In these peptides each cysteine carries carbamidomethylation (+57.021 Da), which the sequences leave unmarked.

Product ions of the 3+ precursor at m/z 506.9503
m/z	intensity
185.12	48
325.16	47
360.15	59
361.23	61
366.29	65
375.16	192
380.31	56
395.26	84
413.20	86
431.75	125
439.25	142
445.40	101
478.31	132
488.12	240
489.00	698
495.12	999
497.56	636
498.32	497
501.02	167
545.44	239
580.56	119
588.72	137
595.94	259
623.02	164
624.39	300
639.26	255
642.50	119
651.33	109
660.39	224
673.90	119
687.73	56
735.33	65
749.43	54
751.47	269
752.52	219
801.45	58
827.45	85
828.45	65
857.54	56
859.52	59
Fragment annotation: 325.16 (y3), 639.26 (y6), 445.40 (y8 2+), 489.00 (y9 2+), 545.44 (y10 2+), 595.94 (y11 2+), 660.39 (y12 2+), 651.33 (y12-H2O 2+), 413.20 (b4-NH3), 749.43 (b7-H2O), 375.16 (b7-H2O 2+), 431.75 (b8-H2O 2+), 624.39 (b12-H2O 2+), 673.90 (b13-H2O 2+), 501.02 (precursor-H2O 3+)
Candidate: QAETLSHLSNLAVK[Label:13C(6)15N(2)], 99%
Formula: C59[13C]6H111N17[15N]2O22
Intensity explained: 40%
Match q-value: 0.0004
Protein match: Uncharacterized protein (NWMN_0369, A0A0H3K690)
Observed mass: 1517.829 Da
Order taken from the database: Q1-A2, H7-L8, S9-L11, A12-K14

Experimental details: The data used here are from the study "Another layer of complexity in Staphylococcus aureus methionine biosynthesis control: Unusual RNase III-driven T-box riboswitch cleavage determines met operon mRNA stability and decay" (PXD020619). This one is from Staphylococcus aureus subsp. aureus str. Newman. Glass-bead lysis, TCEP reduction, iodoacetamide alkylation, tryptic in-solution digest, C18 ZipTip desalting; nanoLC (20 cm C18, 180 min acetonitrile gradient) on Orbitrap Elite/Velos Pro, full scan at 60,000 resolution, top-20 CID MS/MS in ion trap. Recorded for this sample: strain: Newman; material: cells; medium: chemically defined medium without methionine; treatment: methionine addition after methionine deprivation; dose: 10 mM methionine. Enzyme used for proteolysis: trypsin. The fragment scans are low resolution (about ±0.5 m/z).